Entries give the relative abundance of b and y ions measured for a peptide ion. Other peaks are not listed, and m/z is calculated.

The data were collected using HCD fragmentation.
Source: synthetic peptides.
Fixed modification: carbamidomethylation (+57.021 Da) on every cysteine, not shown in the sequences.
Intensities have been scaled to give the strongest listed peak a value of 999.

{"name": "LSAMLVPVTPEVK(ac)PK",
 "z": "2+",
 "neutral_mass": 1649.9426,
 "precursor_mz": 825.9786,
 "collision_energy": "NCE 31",
 "masses": [201.123,244.166,272.160,403.201,414.271,513.340,516.285,518.805,615.353,739.435,840.483,939.551,1036.604,1135.672,1248.756],
 "heights": [10,30,70,200,80,40,90,20,30,160,70,20,999,140,40],
 "ion": ["b2","y2","b3","b4","y3","y4","b5","y9(2+)","b6","y6","y7","y8","y9","y10","y11"]}

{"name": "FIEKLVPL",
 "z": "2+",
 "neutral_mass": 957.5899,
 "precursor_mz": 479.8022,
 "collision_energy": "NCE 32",
 "masses": [132.102,229.155,261.160,328.223,390.202,518.297,569.402,631.381,698.445,730.450,811.529],
 "heights": [40,999,110,30,60,70,10,210,70,180,10],
 "ion": ["y1","y2","b2","y3","b3","b4","y5","b5","y6","b6","y7"]}

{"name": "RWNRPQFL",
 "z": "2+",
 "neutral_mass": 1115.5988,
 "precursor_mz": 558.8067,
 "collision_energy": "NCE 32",
 "masses": [132.102,279.170,307.169,355.696,419.725,457.231,493.259,504.282,613.332,710.385,774.426,960.505],
 "heights": [333,500,166,166,166,166,166,500,333,166,500,999],
 "ion": ["y1","y2","b4(2+)","b5(2+)","b6(2+)","b3","b7(2+)","y4","b4","b5","y6","y7"]}

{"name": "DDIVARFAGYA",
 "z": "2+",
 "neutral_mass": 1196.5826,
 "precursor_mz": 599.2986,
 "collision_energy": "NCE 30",
 "masses": [231.061,253.118,310.140,344.145,443.214,473.243,670.352,684.346,755.383,817.420,854.452,888.457,945.479,967.536,1108.542],
 "heights": [290,190,30,430,60,20,220,160,879,90,999,250,659,90,80],
 "ion": ["b2","y2","y3","b3","b4","b9(2+)","b6","y6","y7","b7","y8","b8","b9","y9","b10"]}

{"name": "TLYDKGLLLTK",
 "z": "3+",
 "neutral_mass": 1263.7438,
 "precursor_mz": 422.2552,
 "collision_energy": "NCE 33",
 "masses": [147.113,215.139,248.160,361.245,386.768,444.282,474.329,509.303,525.813,582.355,587.413,644.434,678.346,772.529,791.430,887.556,904.514,1050.619],
 "heights": [589,380,959,440,340,340,320,20,639,110,110,999,60,440,70,529,60,30],
 "ion": ["y1","b2","y2","y3","y7(2+)","y8(2+)","y4","b9(2+)","y9(2+)","y10(2+)","y5","y6","b6","y7","b7","y8","b8","y9"]}

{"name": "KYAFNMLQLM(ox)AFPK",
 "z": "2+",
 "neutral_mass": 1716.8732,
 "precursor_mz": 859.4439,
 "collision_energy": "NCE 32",
 "masses": [147.113,244.166,292.166,363.203,391.234,434.723,462.271,482.270,498.752,510.271,555.294,609.307,624.314,628.812,722.391,755.354,850.449,868.439,963.533,996.497,1094.574,1109.581,1208.617,1327.654,1355.685,1426.722,1474.722,1589.786],
 "heights": [140,999,110,90,180,10,110,70,20,80,80,100,20,50,100,80,170,130,150,140,120,90,140,70,80,100,20,30],
 "ion": ["y1","y2","b2","b3","y3","b7(2+)","y4","y8(2+)","b8(2+)","b4","b9(2+)","y5","b5","b10(2+)","y6","b6","y7","b7","y8","b8","y9","b9","y10","b11","y11","y12","b12","y13"]}